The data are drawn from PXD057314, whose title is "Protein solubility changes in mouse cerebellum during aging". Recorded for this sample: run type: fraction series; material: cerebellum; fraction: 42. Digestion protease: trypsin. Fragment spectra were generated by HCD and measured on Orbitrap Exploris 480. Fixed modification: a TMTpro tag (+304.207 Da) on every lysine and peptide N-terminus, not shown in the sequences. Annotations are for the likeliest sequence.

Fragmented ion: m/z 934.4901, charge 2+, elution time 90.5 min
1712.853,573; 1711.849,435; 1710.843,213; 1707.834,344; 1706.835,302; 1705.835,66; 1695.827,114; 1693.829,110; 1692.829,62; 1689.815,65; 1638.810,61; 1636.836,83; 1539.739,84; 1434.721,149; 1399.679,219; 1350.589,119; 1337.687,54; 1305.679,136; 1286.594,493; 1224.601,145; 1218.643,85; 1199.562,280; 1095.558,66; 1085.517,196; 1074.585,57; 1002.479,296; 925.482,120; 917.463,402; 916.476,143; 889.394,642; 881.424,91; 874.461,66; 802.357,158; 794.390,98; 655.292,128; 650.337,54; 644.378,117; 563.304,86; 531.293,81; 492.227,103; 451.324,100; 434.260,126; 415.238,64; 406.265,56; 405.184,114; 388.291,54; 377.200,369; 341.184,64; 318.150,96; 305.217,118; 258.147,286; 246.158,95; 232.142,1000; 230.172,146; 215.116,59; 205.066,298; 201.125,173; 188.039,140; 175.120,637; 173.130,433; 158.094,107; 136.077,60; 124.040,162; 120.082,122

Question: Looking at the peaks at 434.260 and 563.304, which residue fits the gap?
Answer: The gap amounts to 129.044; the matching residue is glutamate (E) at residue mass 129.043.

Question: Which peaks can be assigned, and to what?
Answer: 175.120 (y1), 232.142 (y2), 531.293 (y5), 644.378 (y6), 1074.585 (y10), 1218.643 (y12), 1305.679 (y13), 1434.721 (y14), 434.260 (b1), 563.304 (b2), 650.337 (b3), 794.390 (b5), 881.424 (b6), 1095.558 (b8), 1224.601 (b9), 1337.687 (b10), 1636.836 (b13), 158.094 (y1-NH3), 215.116 (y2-NH3), 406.265 (a1), 925.482 (p-H2O(2+)), 305.217 (whole tag)

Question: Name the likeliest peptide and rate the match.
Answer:
#1 EESGSSLTEILADGR - 99%

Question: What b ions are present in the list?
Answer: b1, b2, b3, b5, b6, b8, b9, b10 and b13.